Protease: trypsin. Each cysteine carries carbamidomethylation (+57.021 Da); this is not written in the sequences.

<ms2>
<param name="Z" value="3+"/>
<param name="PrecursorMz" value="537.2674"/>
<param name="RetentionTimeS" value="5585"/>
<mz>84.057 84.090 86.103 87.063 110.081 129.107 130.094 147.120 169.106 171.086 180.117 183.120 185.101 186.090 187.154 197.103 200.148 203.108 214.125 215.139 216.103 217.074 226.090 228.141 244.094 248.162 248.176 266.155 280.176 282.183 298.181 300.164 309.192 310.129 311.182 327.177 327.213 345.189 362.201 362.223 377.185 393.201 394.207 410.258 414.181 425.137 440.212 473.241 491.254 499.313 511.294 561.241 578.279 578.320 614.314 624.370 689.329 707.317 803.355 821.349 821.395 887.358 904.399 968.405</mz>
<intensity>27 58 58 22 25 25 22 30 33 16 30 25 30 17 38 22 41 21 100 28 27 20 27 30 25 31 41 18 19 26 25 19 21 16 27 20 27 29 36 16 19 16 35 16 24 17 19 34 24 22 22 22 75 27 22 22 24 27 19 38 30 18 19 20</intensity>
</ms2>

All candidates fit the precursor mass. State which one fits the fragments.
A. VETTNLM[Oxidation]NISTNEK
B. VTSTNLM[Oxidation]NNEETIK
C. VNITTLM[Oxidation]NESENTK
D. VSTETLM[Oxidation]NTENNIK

C. Count the b and y ions that match: 2 for A, 0 for B, 7 for C and 0 for D.

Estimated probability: 0.99
Marked peaks:
mz,ion
248.162,y2 +TK
362.201,y3 +N
491.254,y4 +E
578.279,y5 +S
707.317,y6 +E
821.349,y7 +N
968.405,y8 +M[Oxidation]
473.241,y4-18
561.241,y5-17
803.355,y7-18
904.399,y8-64
309.192,b3-18
511.294,b5-18
624.370,b6-18